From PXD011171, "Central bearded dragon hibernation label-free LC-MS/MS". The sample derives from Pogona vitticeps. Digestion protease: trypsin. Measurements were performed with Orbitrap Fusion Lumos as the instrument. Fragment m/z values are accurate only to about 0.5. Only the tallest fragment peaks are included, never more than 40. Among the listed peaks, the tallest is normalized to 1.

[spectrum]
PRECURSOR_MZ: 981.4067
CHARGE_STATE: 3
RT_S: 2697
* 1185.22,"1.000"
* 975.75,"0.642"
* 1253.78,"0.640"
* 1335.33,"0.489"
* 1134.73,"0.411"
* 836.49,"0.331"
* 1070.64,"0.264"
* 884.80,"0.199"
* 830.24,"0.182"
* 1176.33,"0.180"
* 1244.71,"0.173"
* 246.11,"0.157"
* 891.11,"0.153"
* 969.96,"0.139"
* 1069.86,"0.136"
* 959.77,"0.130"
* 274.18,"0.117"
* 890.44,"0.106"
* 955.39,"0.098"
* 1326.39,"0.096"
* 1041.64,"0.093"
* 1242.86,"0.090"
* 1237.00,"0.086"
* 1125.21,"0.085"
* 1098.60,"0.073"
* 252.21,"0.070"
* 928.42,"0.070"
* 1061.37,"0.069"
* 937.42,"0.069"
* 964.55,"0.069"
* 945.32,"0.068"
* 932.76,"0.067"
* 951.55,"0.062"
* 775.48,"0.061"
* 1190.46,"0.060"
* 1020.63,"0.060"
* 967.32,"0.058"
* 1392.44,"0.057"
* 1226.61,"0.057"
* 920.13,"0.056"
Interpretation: C[Carbamidomethyl]LYHTEGDQC[Carbamidomethyl]QFC[Carbamidomethyl]QGGYYGDATRR [probable]
PTMs: carbamidomethylation on C1, carbamidomethylation on C10 and carbamidomethylation on C13
Matched intensity: 73%
Backbone bonds with an ion: 9 of 23
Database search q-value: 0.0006
Neutral mass: 2941.198 Da
Residues whose order the peaks leave open: T5-E6, D8-Q9, C10-Q11, F12-D20, A21-R24
Peak labels: 246.11 -> a2, 252.21 -> y4^2, 274.18 -> b2, 830.24 -> y21-18^3, 836.49 -> y21^3, 890.44 -> y22^3, 920.13 -> y15^2, 928.42 -> y23^3, 975.75 -> precursor-18^3, 1041.64 -> y17^2, 1069.86 -> y18^2, 1098.60 -> y10-17, 1134.73 -> y19^2 or b18^2, 1176.33 -> y20-18^2 or y20-17^2, 1185.22 -> y20^2, 1226.61 -> y11-17, 1244.71 -> y21-18^2, 1253.78 -> y21^2, 1326.39 -> y22-18^2 or y22-17^2, 1335.33 -> y22^2, 1392.44 -> b11